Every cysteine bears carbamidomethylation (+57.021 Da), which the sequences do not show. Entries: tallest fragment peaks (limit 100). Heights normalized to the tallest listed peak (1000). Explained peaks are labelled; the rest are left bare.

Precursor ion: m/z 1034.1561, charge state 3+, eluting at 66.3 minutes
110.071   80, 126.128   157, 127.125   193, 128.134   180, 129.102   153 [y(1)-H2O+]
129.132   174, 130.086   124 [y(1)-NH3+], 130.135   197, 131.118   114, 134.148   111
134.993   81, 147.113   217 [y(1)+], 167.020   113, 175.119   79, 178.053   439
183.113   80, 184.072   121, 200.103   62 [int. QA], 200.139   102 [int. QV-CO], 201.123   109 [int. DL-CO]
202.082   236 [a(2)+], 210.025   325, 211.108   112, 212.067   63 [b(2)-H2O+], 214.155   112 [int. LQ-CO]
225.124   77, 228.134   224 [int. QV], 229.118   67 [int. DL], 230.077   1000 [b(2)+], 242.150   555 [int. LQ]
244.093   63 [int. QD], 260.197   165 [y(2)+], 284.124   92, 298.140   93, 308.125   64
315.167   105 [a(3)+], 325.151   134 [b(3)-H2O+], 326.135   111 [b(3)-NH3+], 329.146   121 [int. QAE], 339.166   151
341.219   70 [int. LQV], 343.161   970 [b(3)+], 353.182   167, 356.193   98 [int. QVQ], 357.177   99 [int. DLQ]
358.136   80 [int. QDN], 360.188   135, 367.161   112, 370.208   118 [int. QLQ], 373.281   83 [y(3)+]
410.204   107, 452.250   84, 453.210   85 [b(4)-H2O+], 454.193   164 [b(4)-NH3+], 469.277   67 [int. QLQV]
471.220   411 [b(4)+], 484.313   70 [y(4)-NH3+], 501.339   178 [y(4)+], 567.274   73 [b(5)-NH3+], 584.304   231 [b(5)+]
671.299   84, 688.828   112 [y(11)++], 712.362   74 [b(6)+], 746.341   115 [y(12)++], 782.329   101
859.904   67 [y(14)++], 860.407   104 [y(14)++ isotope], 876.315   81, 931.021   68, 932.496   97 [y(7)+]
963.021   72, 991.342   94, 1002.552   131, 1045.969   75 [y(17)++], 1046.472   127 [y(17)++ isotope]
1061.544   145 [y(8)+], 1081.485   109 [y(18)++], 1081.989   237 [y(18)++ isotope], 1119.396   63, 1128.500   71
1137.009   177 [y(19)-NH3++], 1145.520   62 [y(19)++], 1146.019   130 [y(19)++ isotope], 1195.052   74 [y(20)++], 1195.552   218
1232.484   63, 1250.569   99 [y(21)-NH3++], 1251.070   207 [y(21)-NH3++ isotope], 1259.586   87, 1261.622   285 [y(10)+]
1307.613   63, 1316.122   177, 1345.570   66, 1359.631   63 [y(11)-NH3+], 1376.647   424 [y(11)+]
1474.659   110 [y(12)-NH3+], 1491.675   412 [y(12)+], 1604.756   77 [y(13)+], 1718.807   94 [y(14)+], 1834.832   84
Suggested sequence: NDLQLQVQAEQDNLN(deam)DAEERCDQLIK
How sure: confident, 99%
Formula: C126H206N38O51S; Precursor mass error: +1.6 ppm; Share of listed intensity explained: 66%; Bond coverage: 19 of 25; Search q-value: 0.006; Protein: Myosin-6 (Myh6, Q02566); Residues: 887-912; Species: Mus musculus; Neutral mass: 3099.446 Da; Stretches of unproven order: N1-D2, E10-D12, A17-E18, R20-D22

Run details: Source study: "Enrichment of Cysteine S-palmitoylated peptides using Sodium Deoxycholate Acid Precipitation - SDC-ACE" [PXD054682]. The study covers Acyrthosiphon pisum and Mus musculus. Sample details: material: tissue membrane protein fraction (pooled TMT mix of six tissues); tmt channels: kidney, heart, brain, liver, brown adipose tissue, white adipose tissue (2 replicates each), tissue mixture; extract: SDC-ACE enriched de-palmitoylated peptides; method: TMTpro labelling, high pH RP fractionation, Orbitrap Exploris 480, HCD; fraction: high pH fraction 01. Proteolysis was carried out with trypsin. Fragmentation: HCD.